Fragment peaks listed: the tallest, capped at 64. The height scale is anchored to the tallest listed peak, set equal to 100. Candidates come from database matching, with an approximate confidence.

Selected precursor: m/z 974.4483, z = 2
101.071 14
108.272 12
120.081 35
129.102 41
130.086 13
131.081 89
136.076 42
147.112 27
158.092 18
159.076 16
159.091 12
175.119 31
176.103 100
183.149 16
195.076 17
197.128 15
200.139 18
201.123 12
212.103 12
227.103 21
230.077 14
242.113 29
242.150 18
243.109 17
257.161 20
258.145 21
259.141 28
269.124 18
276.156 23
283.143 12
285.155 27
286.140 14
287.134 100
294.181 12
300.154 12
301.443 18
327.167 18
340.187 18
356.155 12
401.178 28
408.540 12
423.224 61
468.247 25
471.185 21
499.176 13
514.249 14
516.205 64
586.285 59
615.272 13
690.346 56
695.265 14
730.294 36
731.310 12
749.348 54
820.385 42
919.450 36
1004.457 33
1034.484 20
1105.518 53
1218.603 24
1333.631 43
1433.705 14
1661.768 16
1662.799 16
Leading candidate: [+57.0215]-TQNDVDIADVAYYFEK - high
Modified residues: carbamidomethylation on the N-terminus; Formula: C87H126N20O31; Calculated monoisotopic mass: 1946.8898 Da; Precursor error: -4.0 ppm; Matched intensity: 61%; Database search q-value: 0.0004; Organism: Equus caballus; Measured neutral mass: 1946.882 Da; Stretches of unproven order: none
Annotated peaks: 101.071 -> Q immonium, 120.081 -> F immonium, 129.102 -> y1-H2O, 130.086 -> y1-NH3, 131.081 -> a1, 136.076 -> Y immonium, 147.112 -> y1, 159.076 -> b1, 230.077 -> int(ND), 243.109 -> int(QN), 258.145 -> y2-H2O, 259.141 -> a2, 269.124 -> b2-H2O, 276.156 -> y2, 286.140 -> int(ADV), 287.134 -> b2, 300.154 -> int(DIA), 401.178 -> b3, 423.224 -> y3, 499.176 -> b4-NH3, 516.205 -> b4, 586.285 -> y4, 615.272 -> b5, 730.294 -> b6, 749.348 -> y5, 820.385 -> y6, 919.450 -> y7, 1034.484 -> y8, 1105.518 -> y9, 1218.603 -> y10, 1333.631 -> y11, 1661.768 -> y14

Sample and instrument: Species of origin: Equus caballus. Recorded for this sample: material: embryo (conceptus). The protease used was trypsin. Fragmentation was carried out by HCD, with Q Exactive HF as the instrument.